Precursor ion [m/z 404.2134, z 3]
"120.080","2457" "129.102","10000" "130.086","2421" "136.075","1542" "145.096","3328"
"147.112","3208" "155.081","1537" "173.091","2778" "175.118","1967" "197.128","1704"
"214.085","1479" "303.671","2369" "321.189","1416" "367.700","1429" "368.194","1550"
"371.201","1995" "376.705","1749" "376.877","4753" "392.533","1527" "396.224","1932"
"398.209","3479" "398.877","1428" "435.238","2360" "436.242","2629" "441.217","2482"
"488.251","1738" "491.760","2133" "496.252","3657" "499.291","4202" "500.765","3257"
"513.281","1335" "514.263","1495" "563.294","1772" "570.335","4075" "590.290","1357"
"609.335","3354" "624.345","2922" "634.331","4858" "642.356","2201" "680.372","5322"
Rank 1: ELRDKQFM[Oxidation]K, high
Molecular formula: C52H87N15O16S | Share of listed intensity explained: 34% | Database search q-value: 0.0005 | Observed mass: 1209.618 Da | Residues the ladder does not order: E1-D4, F7-M8
Assignments:
  120.080 immonium F
  129.102 y1-18
  130.086 y1-17
  147.112 y1
  376.705 b6-18^2+
  398.209 p-18^3+
  441.217 y3
  496.252 b4-18
  514.263 b4
  624.345 b5-18
  642.356 b5

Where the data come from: Sample conditions: material: cell lysate; treatment: vehicle (DMSO); time: 4 h. Protease: trypsin. Which instrument? Orbitrap Fusion.